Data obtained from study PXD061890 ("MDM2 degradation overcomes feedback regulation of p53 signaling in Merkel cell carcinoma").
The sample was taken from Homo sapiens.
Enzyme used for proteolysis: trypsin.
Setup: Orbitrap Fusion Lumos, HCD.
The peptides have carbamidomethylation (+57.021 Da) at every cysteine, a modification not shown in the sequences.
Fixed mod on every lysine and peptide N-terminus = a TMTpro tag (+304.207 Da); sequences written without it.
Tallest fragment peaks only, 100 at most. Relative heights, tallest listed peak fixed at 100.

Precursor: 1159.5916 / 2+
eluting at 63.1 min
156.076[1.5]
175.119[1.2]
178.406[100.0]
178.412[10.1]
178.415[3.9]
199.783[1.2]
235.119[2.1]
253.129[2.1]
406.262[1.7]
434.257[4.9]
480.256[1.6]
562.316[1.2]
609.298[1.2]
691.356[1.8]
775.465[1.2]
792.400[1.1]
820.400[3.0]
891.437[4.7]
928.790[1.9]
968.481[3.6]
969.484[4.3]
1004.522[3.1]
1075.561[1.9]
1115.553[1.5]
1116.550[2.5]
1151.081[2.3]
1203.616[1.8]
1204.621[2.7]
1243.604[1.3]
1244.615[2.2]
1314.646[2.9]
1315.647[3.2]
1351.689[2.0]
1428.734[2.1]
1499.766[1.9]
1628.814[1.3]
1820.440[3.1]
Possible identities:
- EQEEAIAQFPYVEFTGR (99%)
Mods: only the fixed ones; Precursor mass error: +5.8 ppm; Matched intensity: 24%; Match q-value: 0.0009; Organism: Homo sapiens; Precursor neutral mass: 2317.169 Da; Stretches of unproven order: P10-V12, F14-G16
Peak annotations:
  175.119 y(1)
  480.256 y(4)
  609.298 y(5)
  968.481 y(8)
  1115.553 y(9)
  1243.604 y(10)
  1314.646 y(11)
  434.257 b(1)
  562.316 b(2)
  691.356 b(3)
  820.400 b(4)
  891.437 b(5)
  1004.522 b(6)
  1075.561 b(7)
  1203.616 b(8)
  406.262 a(1)
  792.400 a(4)
  969.484 y(8) iso1
  1315.647 y(11) iso1